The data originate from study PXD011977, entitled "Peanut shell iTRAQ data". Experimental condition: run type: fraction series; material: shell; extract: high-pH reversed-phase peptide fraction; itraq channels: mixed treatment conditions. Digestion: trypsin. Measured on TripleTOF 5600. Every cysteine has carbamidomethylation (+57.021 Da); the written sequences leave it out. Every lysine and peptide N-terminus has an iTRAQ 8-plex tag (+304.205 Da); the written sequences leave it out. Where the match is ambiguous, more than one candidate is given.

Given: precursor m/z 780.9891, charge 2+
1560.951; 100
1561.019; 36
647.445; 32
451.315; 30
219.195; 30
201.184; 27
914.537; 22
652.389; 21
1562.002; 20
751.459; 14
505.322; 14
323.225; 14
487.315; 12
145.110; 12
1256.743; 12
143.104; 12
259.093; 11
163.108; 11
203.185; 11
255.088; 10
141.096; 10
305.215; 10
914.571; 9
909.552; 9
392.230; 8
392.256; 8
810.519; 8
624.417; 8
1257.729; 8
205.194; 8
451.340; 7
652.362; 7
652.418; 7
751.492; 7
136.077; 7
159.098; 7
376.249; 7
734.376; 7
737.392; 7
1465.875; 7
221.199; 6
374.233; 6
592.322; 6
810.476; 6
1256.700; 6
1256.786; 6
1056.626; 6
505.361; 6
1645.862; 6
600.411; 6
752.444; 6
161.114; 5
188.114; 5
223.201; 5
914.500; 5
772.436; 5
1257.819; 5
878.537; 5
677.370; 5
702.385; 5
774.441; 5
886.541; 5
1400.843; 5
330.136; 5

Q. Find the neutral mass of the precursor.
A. It is 1559.964 Da, since (m/z − 1.00728) × 2 gives that value.

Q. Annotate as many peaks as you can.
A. Imm-Y at 136.08 | y1 at 451.32 | b2-H2O at 487.32 | b2 at 505.32 | y3 at 647.45 | b3 at 652.39 | b4 at 751.46 | y4 at 810.52 | y5 at 909.55 | b5 at 914.54 | y6 at 1056.63 | precursor at 1560.95

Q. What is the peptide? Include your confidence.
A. SLFVYPVK, probability 0.95

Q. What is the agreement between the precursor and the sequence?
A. +6.4 ppm, based on a calculated m/z of 780.9841.

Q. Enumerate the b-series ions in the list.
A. b2, b3, b4 and b5.

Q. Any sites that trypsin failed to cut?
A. Missed sites: 0.